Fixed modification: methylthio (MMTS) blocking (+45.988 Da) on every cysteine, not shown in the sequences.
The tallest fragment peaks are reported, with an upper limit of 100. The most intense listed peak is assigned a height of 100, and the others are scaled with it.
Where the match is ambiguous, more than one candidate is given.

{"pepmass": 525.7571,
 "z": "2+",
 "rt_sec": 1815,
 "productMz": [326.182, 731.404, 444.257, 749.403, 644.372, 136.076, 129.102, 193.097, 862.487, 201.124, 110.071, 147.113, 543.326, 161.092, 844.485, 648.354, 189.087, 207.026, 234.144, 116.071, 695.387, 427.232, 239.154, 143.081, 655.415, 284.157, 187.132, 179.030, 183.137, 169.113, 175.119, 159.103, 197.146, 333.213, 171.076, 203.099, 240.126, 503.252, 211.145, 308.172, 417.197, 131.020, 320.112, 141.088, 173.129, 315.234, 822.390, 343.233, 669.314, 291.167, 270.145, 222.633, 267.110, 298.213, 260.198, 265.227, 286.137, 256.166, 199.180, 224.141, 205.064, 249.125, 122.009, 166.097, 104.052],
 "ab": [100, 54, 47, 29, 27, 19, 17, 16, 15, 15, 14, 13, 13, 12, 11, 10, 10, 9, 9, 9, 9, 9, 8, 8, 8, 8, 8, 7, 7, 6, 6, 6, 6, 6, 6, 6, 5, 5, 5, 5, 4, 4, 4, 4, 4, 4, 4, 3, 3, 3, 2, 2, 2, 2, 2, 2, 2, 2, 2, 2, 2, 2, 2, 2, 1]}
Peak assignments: {"y1 +R": 175.119, "y4 +PAT": 444.257, "y5 +V": 543.326, "y6 +T": 644.372, "y7 +S": 731.404, "y8 +L": 844.485, "b2 +GC": 207.026, "b3 +L": 320.112, "y4-NH3": 427.232, "a2": 179.030, "int(PAT)": 270.145}
Peptide call: GCLSTVPATR
Match probability: 99%
Mods: only the fixed ones; Chemical formula: C42H75N13O14S2; Monoisotopic mass: 1049.4998 Da; Cleavages seen: 6 of 9; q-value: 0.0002; Source protein: acetyl-CoA C-acetyltransferase (acat1, A0AAD8DGJ0); Residues: 51-60; Observed mass: 1049.500 Da

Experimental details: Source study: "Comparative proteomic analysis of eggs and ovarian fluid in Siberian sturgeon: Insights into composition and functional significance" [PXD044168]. The biological source of the sample is Acipenser baerii. Proteins were subjected to digestion with trypsin. Tandem mass spectra were obtained on Orbitrap Exploris 480.